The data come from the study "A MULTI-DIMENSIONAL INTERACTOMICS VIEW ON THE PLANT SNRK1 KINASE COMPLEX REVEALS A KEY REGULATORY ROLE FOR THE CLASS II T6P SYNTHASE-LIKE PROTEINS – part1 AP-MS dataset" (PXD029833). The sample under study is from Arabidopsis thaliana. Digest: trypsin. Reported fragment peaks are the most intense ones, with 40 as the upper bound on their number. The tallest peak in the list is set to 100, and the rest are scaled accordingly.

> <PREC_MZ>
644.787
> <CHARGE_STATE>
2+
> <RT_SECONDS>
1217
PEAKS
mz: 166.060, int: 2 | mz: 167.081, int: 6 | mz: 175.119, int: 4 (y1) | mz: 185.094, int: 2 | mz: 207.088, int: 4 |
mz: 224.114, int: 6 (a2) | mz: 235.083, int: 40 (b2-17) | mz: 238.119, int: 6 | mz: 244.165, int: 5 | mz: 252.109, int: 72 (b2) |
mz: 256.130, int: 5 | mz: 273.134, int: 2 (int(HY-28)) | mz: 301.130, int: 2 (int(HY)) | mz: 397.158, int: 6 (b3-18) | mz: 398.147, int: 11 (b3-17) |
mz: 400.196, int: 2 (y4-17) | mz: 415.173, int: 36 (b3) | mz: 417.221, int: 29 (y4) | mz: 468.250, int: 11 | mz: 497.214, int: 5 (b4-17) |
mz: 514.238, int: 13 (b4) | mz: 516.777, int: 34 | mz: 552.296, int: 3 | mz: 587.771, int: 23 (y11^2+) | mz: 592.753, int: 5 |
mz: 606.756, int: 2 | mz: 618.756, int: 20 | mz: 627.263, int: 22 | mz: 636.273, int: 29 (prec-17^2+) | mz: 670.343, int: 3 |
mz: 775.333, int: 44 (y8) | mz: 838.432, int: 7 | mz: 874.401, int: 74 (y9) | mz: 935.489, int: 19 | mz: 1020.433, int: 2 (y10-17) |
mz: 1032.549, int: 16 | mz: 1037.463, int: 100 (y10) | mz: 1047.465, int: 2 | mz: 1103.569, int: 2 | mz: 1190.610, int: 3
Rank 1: NHYVEGGDAGNR - 0.99
Explained intensity: 74% | Neutral mass: 1287.559 Da